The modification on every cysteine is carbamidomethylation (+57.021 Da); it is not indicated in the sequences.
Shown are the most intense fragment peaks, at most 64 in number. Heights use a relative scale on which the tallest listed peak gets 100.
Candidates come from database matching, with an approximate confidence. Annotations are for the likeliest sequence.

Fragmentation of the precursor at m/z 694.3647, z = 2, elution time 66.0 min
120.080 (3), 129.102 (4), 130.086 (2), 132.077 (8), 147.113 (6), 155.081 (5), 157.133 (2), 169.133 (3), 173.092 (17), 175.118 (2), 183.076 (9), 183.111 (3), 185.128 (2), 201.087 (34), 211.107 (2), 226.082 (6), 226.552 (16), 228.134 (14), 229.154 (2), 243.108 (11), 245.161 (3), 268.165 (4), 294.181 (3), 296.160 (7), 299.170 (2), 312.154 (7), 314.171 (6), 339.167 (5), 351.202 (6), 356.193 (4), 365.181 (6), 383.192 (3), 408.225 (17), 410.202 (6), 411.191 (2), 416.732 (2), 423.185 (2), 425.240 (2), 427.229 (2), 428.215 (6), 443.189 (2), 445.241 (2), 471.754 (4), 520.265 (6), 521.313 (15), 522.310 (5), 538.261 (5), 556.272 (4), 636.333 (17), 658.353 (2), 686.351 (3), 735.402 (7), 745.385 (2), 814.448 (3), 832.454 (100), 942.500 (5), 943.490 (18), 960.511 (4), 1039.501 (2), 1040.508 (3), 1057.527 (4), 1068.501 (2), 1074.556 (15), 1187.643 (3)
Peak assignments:
ion	m/z
y1	147.11
y2	294.18
y3	351.20
y4	408.23
y5	521.31
y6	636.33
y7	735.40
y8	832.45
y8(2+)	416.73
y9	960.51
y10	1074.56
y11	1187.64
b2	201.09
b3	314.17
b4	428.22
b5	556.27
y1-18	129.10
y1-17	130.09
y8-18	814.45
y9-18	942.50
y9-17	943.49
y9-18(2+)	471.75
y10-17	1057.53
b2-18	183.08
b3-18	296.16
b4-18	410.20
b4-17	411.19
b5-18	538.26
a2	173.09
internal AL-28	157.13
internal AL	185.13
internal LN	228.13
internal NQ	243.11
internal ALN	299.17
internal PVD	312.15
internal LNQ	356.19
internal PVDL	425.24
internal ALNQ	427.23
F immonium	120.08
Rank 1: EALNQPVDLGGFK
Conf.: 99%
Lower-ranked matches: none in contention
Modifications: none | Error: +0.4 ppm | Cleavages seen: 11 of 12 | Order not shown by the fragments: E1-A2

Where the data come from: Derived from Fervidobacterium changbaicum. Conditions of this sample: strain: CBS-1; genome: CP026721. enzyme=trypsin. Spectrometer: Orbitrap Exploris 480.